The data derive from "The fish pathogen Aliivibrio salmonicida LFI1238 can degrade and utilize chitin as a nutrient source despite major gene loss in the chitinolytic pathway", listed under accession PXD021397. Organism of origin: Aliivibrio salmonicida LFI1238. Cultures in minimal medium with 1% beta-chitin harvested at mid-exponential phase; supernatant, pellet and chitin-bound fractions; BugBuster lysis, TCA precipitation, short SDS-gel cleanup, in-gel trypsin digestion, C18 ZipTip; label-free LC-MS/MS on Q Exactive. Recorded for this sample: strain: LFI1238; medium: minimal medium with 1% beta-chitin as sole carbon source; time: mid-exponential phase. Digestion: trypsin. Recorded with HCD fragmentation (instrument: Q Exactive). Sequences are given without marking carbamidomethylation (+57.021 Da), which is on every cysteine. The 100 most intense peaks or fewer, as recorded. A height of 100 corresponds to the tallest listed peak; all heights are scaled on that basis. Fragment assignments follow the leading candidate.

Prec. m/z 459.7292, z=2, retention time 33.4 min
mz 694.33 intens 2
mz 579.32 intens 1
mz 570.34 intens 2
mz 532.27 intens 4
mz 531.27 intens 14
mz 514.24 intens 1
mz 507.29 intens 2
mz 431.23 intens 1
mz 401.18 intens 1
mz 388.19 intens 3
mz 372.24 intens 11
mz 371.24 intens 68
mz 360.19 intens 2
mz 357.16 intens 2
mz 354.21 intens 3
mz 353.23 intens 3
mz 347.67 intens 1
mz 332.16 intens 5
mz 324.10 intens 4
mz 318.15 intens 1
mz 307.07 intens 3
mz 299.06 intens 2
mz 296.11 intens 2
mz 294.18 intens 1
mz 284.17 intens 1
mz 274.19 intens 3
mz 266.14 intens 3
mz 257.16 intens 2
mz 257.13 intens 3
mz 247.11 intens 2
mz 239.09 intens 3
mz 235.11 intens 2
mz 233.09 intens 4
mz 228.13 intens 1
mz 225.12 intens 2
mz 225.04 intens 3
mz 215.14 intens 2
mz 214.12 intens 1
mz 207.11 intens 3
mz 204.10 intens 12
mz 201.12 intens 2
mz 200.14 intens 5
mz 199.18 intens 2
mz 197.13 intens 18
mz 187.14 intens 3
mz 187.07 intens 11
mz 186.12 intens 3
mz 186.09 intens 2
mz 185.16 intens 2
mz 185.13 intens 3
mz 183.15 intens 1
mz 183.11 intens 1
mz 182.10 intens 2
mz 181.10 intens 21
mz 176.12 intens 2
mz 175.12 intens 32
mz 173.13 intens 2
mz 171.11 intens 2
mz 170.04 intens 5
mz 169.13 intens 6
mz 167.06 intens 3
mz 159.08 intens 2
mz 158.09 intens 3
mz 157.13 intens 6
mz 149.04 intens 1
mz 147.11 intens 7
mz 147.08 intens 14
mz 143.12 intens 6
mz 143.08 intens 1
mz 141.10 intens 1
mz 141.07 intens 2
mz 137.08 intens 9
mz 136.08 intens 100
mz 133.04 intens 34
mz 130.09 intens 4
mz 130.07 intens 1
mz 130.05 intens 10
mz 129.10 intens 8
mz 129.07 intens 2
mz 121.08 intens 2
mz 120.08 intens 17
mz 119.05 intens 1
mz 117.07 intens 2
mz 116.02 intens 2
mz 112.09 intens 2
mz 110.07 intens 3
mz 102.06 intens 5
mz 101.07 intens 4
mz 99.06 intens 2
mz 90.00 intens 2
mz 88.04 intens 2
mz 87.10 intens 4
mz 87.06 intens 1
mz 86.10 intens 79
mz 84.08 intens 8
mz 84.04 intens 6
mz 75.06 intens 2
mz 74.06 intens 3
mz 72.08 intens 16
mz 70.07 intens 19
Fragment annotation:
70.07: imm(P)
72.08: imm(V)
84.04: a(1)
86.10: imm(L/I)
87.10: imm(L/I) iso1
101.07: imm(Q)
112.09: imm(R-NH3)
133.04: imm(C(cam))
136.08: imm(Y)
137.08: imm(Y) iso1
158.09: y(1)-NH3
175.12: y(1)
176.12: y(1) iso1
197.13: a(2)
207.11: b(2)-H2O
225.12: b(2)
257.16: y(2)-NH3
266.14: y(4)^2+
274.19: y(2)
296.11: int. YC-CO
324.10: int. YC
347.67: y(5)^2+
353.23: y(3)-H2O
354.21: y(3)-NH3
357.16: int. CPV
360.19: a(3)
371.24: y(3)
372.24: y(3) iso1
388.19: b(3)
514.24: y(4)-NH3
531.27: y(4)
532.27: y(4) iso1
694.33: y(5)
Rank 1: (-17.03)-QLYCPVR (99%)
PTMs: cyclisation to pyroglutamate on the N-terminus
Molecular formula: C41H63N11O11S
Precursor mass error: +1.0 ppm
Backbone bonds with an ion: 5 of 6
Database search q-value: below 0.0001
Taxon: Aliivibrio salmonicida
Order taken from the database: Q1-L2